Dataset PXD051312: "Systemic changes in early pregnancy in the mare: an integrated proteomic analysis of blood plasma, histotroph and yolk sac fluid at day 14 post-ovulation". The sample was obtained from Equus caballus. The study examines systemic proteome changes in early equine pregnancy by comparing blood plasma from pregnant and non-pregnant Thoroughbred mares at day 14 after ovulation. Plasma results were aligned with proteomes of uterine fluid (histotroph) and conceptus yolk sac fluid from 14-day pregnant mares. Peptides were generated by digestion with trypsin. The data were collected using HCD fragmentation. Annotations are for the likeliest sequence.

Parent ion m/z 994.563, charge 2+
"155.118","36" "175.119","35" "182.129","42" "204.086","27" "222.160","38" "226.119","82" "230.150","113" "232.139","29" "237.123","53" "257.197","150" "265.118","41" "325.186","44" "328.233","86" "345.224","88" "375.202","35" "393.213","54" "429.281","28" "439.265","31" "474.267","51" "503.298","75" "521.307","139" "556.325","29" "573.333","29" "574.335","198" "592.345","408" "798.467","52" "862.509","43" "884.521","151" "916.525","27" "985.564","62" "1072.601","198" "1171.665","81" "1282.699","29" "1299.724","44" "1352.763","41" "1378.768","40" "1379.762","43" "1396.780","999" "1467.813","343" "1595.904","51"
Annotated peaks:
y1: 175.119
internal PQ: 226.119
internal TK: 230.150
y2: 232.139
a2: 237.123
internal KK: 257.197
b2: 265.118
internal PQV: 325.186
internal KKA: 328.233
y3: 345.224
b3-H2O: 375.202
b3: 393.213
internal TKKA: 429.281
y4: 474.267
b4-H2O: 503.298
b4: 521.307
y5: 573.333
b5-H2O: 574.335
b5: 592.345
y15²⁺: 798.467
y16²⁺: 862.509
y8: 884.521
b8: 916.525
y9: 985.564
y10: 1072.601
y11: 1171.665
y12-NH3: 1282.699
y12: 1299.724
y13-H2O: 1378.768
y13-NH3: 1379.762
y13: 1396.780
y14: 1467.813
y15: 1595.904
Proposed peptide: YTKKAPQVSTPTLVEIGR - 0.99
Calculated monoisotopic mass: 1987.1102 Da
Share of listed intensity explained: 94%
Bond coverage: 14 of 17
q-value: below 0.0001
Protein match: Albumin (ALB, P35747)
Location: 434-451
Protein's organism: Equus caballus
Neutral mass: 1987.111 Da